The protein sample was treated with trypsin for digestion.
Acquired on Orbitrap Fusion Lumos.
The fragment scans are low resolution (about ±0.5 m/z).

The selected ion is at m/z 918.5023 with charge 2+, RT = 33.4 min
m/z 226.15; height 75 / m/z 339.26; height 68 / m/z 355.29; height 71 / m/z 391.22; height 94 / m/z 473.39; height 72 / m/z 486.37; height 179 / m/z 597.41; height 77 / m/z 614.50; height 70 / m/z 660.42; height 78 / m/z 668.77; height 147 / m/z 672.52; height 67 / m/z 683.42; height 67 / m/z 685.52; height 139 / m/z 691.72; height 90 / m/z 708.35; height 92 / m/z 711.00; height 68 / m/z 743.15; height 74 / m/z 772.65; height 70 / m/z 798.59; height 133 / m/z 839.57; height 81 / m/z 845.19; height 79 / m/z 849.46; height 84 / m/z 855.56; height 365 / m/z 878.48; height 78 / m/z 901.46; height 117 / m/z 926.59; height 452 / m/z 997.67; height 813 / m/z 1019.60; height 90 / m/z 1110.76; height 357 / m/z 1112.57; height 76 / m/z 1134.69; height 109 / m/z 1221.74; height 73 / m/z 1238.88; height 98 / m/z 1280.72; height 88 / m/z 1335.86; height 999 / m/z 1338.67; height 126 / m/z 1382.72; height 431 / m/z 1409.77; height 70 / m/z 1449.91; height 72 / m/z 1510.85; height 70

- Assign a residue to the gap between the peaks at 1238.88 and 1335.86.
  Gap of 96.98 observed, consistent with residue mass 97.05 for proline (P).

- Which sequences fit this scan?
    LDASNPQIAAGLAQPLTR (99%)

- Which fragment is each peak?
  {"473.39": "a5+", "486.37": "y4+", "597.41": "y5-NH3+", "614.50": "y5+", "668.77": "y13++", "685.52": "y6+", "708.35": "b7-H2O+", "798.59": "y7+", "839.57": "b8+", "855.56": "y8+", "926.59": "y9+", "997.67": "y10+", "1110.76": "y11+", "1134.69": "b12-NH3+", "1221.74": "y12-NH3+", "1238.88": "y12+", "1335.86": "y13+", "1449.91": "y14+"}

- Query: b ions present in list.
  b8.

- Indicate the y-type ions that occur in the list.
  y4, y5, y6, y7, y8, y9, y10, y11, y12, y13 and y14.

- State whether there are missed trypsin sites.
  The peptide contains none.